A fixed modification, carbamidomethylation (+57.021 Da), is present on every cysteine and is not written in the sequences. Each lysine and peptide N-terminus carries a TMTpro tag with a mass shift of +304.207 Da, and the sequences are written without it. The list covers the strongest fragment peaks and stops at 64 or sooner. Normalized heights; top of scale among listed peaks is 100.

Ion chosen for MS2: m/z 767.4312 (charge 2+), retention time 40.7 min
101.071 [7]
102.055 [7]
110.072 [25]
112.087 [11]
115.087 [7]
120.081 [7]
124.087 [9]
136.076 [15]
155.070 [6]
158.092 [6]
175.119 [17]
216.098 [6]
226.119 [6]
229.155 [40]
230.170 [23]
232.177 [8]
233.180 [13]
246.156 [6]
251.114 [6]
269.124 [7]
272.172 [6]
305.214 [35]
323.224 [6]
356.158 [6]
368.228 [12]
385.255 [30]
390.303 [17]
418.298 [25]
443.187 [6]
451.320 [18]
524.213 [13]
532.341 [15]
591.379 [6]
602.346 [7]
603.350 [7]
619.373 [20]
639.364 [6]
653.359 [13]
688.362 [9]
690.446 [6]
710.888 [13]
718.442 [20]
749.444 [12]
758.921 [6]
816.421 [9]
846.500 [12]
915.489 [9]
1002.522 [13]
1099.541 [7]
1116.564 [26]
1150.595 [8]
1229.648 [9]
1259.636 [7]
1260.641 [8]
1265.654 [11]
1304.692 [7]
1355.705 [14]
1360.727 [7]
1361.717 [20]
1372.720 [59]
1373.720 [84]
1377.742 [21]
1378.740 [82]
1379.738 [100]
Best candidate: LNSVQSSERPL
How sure: high, 99%
Mods: only the fixed ones | Elemental formula: C59[13C]7H113N17[15N]2O22 | Share of listed intensity explained: 34% | Bond coverage: 7 of 10 | Protein's organism: Homo sapiens | Observed mass: 1532.848 Da | Specificity: one end was not made by the enzyme | Order not fixed by the main ion series: S6-E8, P10-L11
Identified fragments:
101.071 [7] (Q immonium)
102.055 [7] (E immonium)
110.072 [25] (unassigned)
112.087 [11] (R-NH3 immonium)
115.087 [7] (unassigned)
120.081 [7] (unassigned)
124.087 [9] (unassigned)
136.076 [15] (unassigned)
155.070 [6] (unassigned)
158.092 [6] (unassigned)
175.119 [17] (unassigned)
216.098 [6] (unassigned)
226.119 [6] (unassigned)
229.155 [40] (y2)
230.170 [23] (unassigned)
232.177 [8] (unassigned)
233.180 [13] (unassigned)
246.156 [6] (unassigned)
251.114 [6] (unassigned)
269.124 [7] (unassigned)
272.172 [6] (unassigned)
305.214 [35] (cleaved tag)
323.224 [6] (unassigned)
356.158 [6] (unassigned)
368.228 [12] (y3-NH3)
385.255 [30] (y3)
390.303 [17] (a1)
418.298 [25] (b1)
443.187 [6] (unassigned)
451.320 [18] (unassigned)
524.213 [13] (unassigned)
532.341 [15] (b2)
591.379 [6] (a3)
602.346 [7] (b3-NH3)
603.350 [7] (unassigned)
619.373 [20] (b3)
639.364 [6] (unassigned)
653.359 [13] (b9^2)
688.362 [9] (y6)
690.446 [6] (a4)
710.888 [13] (unassigned)
718.442 [20] (b4)
749.444 [12] (unassigned)
758.921 [6] (parent-NH3^2)
816.421 [9] (y7)
846.500 [12] (b5)
915.489 [9] (y8)
1002.522 [13] (y9)
1099.541 [7] (y10-NH3)
1116.564 [26] (y10)
1150.595 [8] (unassigned)
1229.648 [9] (unassigned)
1259.636 [7] (unassigned)
1260.641 [8] (unassigned)
1265.654 [11] (unassigned)
1304.692 [7] (unassigned)
1355.705 [14] (unassigned)
1360.727 [7] (unassigned)
1361.717 [20] (unassigned)
1372.720 [59] (unassigned)
1373.720 [84] (unassigned)
1377.742 [21] (unassigned)
1378.740 [82] (unassigned)
1379.738 [100] (unassigned)

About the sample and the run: Biological source: Homo sapiens. Sample details: strain: HEK293; material: cells; fraction: 8. Proteins were cut into peptides with trypsin. The peptide ions were fragmented by HCD; the mass spectrometer was Q Exactive.